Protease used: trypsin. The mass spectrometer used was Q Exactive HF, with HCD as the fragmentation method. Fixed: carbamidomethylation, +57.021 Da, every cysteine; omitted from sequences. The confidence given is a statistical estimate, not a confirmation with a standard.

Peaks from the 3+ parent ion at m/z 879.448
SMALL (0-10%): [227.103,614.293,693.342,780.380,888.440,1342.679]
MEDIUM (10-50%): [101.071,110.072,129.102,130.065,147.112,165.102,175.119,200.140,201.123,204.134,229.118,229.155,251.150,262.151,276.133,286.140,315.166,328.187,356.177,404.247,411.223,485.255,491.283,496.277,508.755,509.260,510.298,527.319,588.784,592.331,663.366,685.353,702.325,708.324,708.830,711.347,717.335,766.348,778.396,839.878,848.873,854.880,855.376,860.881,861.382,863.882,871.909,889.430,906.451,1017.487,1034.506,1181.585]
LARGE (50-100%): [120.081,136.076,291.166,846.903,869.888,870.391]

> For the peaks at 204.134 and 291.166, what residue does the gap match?
Measured gap 87.032 versus residue mass 87.032: a match to serine (S).

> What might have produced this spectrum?
AKDVLSNLSELDGLFQQDATSISGK
Match confidence: very high, 99%

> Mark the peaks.
imm(Q) (101.071), imm(F) (120.081), y1-H2O (129.102), y1 (147.112), b2 (200.140), y2 (204.134), internal LDG (286.140), y3 (291.166), b3 (315.166), internal DVL (328.187), y4 (404.247), y5 (491.283), y10-H2O^2 (508.755), y10-H2O^2+i (509.260), b5-NH3 (510.298), b5 (527.319), y6 (592.331), y7 (663.366), y8 (778.396), y9-H2O (888.440), y9-NH3 (889.430), y9 (906.451), y10-NH3 (1017.487), y10 (1034.506), y11 (1181.585), b13 (1342.679)

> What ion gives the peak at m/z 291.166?
The identity of the m/z 291.166 peak is y3: the last 3 residues (SGK), charge 1+.

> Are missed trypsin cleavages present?
Yes, 1; the enzyme did not cut after K2.

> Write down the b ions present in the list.
b2, b3, b5 and b13.

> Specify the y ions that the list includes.
y1, y2, y3, y4, y5, y6, y7, y8, y9, y10 and y11.